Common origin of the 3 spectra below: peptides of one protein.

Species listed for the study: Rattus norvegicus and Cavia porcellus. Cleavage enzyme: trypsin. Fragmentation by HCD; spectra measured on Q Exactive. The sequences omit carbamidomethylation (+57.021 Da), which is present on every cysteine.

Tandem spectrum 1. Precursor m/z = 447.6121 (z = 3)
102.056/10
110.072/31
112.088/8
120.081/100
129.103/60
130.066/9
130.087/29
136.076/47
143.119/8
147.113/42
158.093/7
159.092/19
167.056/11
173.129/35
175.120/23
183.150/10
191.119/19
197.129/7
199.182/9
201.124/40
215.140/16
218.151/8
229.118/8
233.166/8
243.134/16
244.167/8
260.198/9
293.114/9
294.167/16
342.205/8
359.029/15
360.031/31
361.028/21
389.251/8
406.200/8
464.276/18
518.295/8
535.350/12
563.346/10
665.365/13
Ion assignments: 147.113 (y1) | 260.198 (y2) | 294.167 (b2) | 464.276 (b4) | 563.346 (b5) | 129.103 (y1-H2O) | 130.087 (y1-NH3) | 535.350 (a5) | 406.200 (internal-YEL) | 102.056 (immonium E) | 110.072 (immonium H) | 112.088 (immonium R-NH3) | 136.076 (immonium Y)
Proposed sequence: RHLGVYELLLK
Probability correct: 0.99

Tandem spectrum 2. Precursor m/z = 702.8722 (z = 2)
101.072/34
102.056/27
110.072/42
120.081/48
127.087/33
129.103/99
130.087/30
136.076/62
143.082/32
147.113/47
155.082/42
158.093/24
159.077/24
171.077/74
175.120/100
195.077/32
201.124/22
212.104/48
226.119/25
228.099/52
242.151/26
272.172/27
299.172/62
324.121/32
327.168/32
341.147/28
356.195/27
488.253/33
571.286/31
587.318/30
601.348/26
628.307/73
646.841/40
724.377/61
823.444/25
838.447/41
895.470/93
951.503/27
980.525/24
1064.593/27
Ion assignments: 175.120 (y1) | 488.253 (y4) | 587.318 (y5) | 724.377 (y6) | 823.444 (y7) | 951.503 (y8) | 1064.593 (y9) | 212.104 (b2) | 341.147 (b3) | 158.093 (y1-NH3) | 195.077 (b2-NH3) | 324.121 (b3-NH3) | 101.072 (immonium Q) | 102.056 (immonium E) | 110.072 (immonium H)
Proposed sequence: NPELQVHVSPER
Probability correct: 0.99

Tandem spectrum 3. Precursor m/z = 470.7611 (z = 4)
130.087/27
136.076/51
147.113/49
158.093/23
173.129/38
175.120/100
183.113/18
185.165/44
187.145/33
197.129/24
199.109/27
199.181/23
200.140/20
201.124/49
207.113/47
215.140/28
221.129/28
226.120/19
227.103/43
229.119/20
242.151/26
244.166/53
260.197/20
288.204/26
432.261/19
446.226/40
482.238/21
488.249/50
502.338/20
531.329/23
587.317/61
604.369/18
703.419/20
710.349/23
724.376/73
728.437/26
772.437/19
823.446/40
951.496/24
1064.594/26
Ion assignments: 175.120 (y1) | 488.249 (y4) | 587.317 (y5) | 724.376 (y6) | 823.446 (y7) | 951.496 (y8) | 1064.594 (y9) | 201.124 (b2) | 158.093 (y1-NH3) | 183.113 (b2-H2O) | 173.129 (a2)
Proposed sequence: VTFKNPELQVHVSPER
Probability correct: 0.99

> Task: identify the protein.
Inter-alpha-trypsin inhibitor heavy chain 4 (ITIH4, H0UTK9, Cavia porcellus).

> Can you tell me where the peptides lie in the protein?
RHLGVYELLLK (144-154), VTFKNPELQVHVSPER (757-772), NPELQVHVSPER (761-772).

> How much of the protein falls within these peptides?
Residue count: 27 covered of 899 total (3%).